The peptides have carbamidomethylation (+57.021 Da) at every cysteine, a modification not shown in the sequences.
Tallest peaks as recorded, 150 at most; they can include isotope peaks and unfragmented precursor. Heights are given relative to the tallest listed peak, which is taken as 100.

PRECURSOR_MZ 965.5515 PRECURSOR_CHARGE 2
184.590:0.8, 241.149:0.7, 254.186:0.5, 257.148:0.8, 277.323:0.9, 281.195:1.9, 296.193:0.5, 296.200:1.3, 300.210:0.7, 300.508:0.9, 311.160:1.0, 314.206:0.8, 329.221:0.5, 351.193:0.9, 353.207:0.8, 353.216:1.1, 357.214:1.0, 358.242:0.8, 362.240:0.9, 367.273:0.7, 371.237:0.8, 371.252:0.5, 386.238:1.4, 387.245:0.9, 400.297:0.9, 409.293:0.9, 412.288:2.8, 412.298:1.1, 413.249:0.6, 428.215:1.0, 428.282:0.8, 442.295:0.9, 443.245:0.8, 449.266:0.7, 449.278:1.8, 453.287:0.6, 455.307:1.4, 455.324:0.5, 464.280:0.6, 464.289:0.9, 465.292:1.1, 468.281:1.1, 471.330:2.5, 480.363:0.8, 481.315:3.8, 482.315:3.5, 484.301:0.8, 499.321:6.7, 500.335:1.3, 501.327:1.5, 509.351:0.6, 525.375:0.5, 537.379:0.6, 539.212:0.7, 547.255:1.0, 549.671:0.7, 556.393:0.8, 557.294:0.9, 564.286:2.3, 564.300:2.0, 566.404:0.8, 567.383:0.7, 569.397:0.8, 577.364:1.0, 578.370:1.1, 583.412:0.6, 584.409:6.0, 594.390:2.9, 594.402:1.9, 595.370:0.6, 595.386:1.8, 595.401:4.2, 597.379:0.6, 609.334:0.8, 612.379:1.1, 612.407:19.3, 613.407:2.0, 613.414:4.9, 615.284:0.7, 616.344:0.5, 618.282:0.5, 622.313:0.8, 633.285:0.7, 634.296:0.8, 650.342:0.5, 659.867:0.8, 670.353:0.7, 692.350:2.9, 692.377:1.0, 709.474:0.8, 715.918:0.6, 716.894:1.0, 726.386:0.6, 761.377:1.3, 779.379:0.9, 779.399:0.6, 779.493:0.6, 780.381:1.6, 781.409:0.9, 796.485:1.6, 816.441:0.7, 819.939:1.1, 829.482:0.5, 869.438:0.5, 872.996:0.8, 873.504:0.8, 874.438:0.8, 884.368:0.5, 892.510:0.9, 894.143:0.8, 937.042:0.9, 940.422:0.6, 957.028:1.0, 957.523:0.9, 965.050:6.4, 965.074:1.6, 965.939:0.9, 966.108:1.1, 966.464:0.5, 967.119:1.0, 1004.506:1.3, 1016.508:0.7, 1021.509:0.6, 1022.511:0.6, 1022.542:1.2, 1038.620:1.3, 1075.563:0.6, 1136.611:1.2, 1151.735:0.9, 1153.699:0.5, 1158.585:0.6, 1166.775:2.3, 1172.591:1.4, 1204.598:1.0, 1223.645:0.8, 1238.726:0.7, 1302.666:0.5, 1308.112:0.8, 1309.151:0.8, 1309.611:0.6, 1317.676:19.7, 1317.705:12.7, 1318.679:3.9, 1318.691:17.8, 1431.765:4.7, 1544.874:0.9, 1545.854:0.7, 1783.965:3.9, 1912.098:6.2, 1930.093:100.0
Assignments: y(3) +SKK at 362.240, y(4) +S at 449.278, y(5) +D at 564.300, y(6) +Q at 692.350, y(7) +S at 779.379, y(9) +Q[Deamidated]L at 1021.509, y(13) at 1431.765, y(14) +I at 1544.874, y(15)++ +S at 816.441, y(16)++ +I at 872.996, y(17)++ +K at 937.042, b(4) at 386.238, b(5) +I at 499.321, b(6) +L at 612.407, b(8) +PS at 796.485, b(10) +LQ[Deamidated] at 1038.620, b(12) +LS at 1238.726, b(17) at 1783.965, y(7)-H2O at 761.377, y(9)-NH3 at 1004.506, y(11)-NH3 at 1204.598, b(3)-H2O at 281.195, b(5)-H2O at 481.315, b(6)-H2O at 594.402, b(6)-NH3 at 595.370, b(16)-NH3++ at 819.939, a(4) at 358.242, a(5) at 471.330, a(6) at 584.409, p-NH3++ at 957.028, ISI internal at 314.206, SLQ[Deamidated]L internal at 443.245, b(6) M+1 at 613.407, b(6) M+1 at 613.414, y(16)++ M+1 at 873.504, p-NH3++ M+1 at 957.523, y(9) M+1 at 1022.511
Sequence: GKISILPSLQ[Deamidated]LSQDSSKK
Estimated confidence: high, 85%
Next best: GKISILPSLQLSQDSSKK via the M+1 peak [very low, 10%]
The extra dalton could be deamidation or an isotope peak.
PTMs: deamidation on Q10
Monoisotopic mass: 1929.0783 Da
Mass error: +5.3 ppm
Backbone bonds with an ion: 15 of 17

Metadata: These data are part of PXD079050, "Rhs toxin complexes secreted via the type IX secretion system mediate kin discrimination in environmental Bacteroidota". The sample was obtained from Chryseobacterium nematophagum. The sample: material: culture supernatant (secreted proteins); genotype: wild type; time: overnight culture; extract: TCA precipitation. The peptides result from digestion with trypsin. Instrument for these spectra: timsTOF HT.